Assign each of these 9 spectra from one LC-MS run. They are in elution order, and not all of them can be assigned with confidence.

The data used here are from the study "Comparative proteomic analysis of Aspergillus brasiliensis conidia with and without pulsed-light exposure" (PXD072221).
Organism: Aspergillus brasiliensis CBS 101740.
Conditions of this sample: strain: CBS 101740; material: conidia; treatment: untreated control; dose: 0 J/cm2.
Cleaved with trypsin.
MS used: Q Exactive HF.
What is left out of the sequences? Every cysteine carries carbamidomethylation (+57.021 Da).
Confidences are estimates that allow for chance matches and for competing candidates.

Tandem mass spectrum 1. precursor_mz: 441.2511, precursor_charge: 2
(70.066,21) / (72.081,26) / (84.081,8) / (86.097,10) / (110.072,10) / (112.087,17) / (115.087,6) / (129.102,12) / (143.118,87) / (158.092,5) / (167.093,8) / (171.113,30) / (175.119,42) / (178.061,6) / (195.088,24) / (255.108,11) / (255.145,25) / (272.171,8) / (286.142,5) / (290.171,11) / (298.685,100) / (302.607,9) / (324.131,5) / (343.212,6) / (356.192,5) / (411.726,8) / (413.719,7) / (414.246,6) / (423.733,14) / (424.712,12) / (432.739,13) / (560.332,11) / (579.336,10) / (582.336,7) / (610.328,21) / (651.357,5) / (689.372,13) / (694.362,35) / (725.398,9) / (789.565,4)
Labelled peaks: 70.066 is imm. P | 72.081 is imm. V | 112.087 is imm. R-NH3 | 143.118 is a2 | 158.092 is y1-NH3 | 171.113 is b2 | 175.119 is y1 | 255.145 is y2-NH3 | 272.171 is y2 | 286.142 is b3 | 290.171 is y5-NH3^2 | 298.685 is y5^2 | 343.212 is y3 | 356.192 is y6^2 | 432.739 is precursor-NH3^2 | 579.336 is y5-NH3 | 582.336 is a6 | 610.328 is b6 | 689.372 is b7-H2O | 694.362 is y6-NH3
Hits:
1. AVDRPAPR, probability 0.70

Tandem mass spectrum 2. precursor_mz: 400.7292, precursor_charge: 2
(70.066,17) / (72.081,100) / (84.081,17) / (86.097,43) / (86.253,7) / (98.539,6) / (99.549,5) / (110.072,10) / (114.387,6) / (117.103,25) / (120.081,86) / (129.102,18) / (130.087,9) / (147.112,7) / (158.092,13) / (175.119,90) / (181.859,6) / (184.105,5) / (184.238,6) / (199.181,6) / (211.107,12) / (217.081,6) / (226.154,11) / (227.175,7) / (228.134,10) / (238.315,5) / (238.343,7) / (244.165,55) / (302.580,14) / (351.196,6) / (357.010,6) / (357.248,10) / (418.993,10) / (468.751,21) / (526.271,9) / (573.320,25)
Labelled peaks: 70.066 is imm. P | 72.081 is imm. V | 84.081 is imm. K-NH3 | 86.097 is imm. L/I | 129.102 is y1-H2O | 130.087 is y1-NH3 | 147.112 is y1 | 211.107 is b2-NH3 | 217.081 is SE internal | 226.154 is y2-H2O | 228.134 is b2 | 244.165 is y2 | 351.196 is y6^2 | 357.248 is y3 | 573.320 is y5
Hits:
1. VQSELPK, probability 0.80

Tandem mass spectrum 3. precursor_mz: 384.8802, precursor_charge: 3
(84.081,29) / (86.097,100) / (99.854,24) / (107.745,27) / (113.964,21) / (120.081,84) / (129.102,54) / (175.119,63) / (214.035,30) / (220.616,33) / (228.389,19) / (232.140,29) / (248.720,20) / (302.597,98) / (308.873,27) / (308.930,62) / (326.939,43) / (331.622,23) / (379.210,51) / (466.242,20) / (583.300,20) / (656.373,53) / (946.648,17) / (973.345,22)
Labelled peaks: 84.081 is imm. K-NH3 | 86.097 is imm. L/I | 120.081 is imm. F | 175.119 is y1 | 220.616 is b4-NH3^2 | 232.140 is y2 | 379.210 is y3 | 583.300 is y5
Hits:
1. KRGDLGFFGR, probability 0.90
Formula: C52H81N17O13
Calculated mass: 1151.6200 Da
Protein's organism: Aspergillus brasiliensis

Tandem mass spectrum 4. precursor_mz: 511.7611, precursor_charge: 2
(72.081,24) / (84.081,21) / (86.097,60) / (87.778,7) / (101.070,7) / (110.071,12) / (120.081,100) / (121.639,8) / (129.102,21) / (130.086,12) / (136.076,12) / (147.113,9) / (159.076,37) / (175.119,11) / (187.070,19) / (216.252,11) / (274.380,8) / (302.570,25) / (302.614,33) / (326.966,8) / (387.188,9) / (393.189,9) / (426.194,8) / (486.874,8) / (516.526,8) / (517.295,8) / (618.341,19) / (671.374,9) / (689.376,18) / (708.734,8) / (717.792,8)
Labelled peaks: 84.081 is imm. K-NH3 | 86.097 is imm. L/I | 101.070 is imm. Q | 120.081 is imm. F | 129.102 is y1-H2O | 130.086 is y1-NH3 | 147.113 is y1 | 159.076 is a2 | 187.070 is b2 | 387.188 is y3-NH3 | 517.295 is y4 | 618.341 is y5 | 671.374 is y6-H2O | 689.376 is y6
Hits:
1. DAFATIQEK, probability 0.95
Formula: C45H71N11O16
Calculated mass: 1021.5080 Da
Protein's organism: Aspergillus brasiliensis

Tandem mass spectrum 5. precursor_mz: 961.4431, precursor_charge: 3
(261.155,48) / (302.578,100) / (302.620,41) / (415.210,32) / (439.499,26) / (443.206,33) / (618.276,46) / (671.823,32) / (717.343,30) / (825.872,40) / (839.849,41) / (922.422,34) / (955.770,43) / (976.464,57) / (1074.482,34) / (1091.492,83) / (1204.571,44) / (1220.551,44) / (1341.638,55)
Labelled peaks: nothing assigned
Hits: none found

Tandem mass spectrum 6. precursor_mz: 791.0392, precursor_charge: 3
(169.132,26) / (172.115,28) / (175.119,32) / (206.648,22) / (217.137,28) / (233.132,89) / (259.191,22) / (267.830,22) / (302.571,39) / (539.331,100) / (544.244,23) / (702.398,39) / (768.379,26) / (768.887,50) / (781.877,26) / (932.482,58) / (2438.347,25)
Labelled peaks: nothing assigned
Hits: no peptide assigned

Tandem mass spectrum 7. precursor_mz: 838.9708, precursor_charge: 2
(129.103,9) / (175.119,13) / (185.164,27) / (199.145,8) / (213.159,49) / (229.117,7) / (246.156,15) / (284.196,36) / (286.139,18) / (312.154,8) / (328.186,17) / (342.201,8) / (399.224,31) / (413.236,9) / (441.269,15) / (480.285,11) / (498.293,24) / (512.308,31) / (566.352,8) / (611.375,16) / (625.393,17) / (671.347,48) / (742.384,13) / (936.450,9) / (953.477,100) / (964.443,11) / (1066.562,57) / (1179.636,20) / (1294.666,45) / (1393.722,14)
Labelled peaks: 175.119 is y1 | 284.196 is b3 | 611.375 is b6 | 1066.562 is y9
Hits:
1. LGILVDEVSHTLQPR, probability 0.55

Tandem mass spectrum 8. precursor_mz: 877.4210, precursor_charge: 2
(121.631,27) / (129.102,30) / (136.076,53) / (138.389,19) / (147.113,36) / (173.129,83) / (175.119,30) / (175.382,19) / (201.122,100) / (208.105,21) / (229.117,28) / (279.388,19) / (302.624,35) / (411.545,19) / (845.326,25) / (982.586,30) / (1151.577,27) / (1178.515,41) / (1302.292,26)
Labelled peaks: nothing assigned
Hits: not identified

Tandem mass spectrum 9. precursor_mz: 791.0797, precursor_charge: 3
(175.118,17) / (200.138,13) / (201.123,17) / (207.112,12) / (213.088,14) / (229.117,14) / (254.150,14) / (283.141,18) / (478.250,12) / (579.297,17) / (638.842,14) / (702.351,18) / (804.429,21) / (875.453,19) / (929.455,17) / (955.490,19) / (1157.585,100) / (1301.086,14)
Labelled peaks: 175.118 is y1 | 201.123 is SL internal | 283.141 is QPG internal | 579.297 is y11^2 | 702.351 is b6 | 875.453 is y8 | 955.490 is b9-H2O | 1157.585 is y11
Hits:
1. QEYPALLASLQPGQATSVLNDR, probability 0.60